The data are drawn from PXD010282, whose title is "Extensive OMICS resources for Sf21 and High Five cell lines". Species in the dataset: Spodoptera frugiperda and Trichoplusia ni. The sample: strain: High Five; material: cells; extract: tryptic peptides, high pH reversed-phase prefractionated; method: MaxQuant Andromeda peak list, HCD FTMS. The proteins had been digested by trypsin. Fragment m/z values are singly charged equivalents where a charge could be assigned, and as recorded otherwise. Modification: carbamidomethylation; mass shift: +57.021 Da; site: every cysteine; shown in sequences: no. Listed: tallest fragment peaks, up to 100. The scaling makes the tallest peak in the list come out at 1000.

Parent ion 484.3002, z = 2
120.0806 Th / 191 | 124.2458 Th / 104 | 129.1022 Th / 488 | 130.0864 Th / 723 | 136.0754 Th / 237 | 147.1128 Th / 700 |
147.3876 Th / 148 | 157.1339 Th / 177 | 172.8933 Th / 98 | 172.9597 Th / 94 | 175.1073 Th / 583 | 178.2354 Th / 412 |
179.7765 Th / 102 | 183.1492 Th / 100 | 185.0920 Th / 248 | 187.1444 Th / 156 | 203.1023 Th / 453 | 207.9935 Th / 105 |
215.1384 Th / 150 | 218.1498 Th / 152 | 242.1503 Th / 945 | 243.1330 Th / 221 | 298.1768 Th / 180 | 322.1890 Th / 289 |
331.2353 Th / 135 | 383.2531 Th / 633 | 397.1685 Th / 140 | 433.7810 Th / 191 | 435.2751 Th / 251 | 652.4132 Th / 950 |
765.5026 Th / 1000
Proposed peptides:
  TTLAHLLAK 99%
Formula: C44H78N12O12 | Error: -0.4 ppm | Matched intensity: 70% | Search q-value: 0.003 | Neutral mass: 966.586 Da | Residues whose order the peaks leave open: A4-L6
Annotation: 147.1128: y1+ | 218.1498: y2+ | 331.2353: y3+ | 652.4132: y6+ | 765.5026: y7+ | 383.2531: y7++ | 433.7810: y8++ | 203.1023: b2+ | 129.1022: y1-H2O+ | 130.0864: y1-NH3+ | 185.0920: b2-H2O+ | 298.1768: b3-H2O+ | 175.1073: a2+ | 187.1444: internal-TL-CO | 215.1384: internal-TL | 322.1890: internal-LAH | 435.2751: internal-LAHL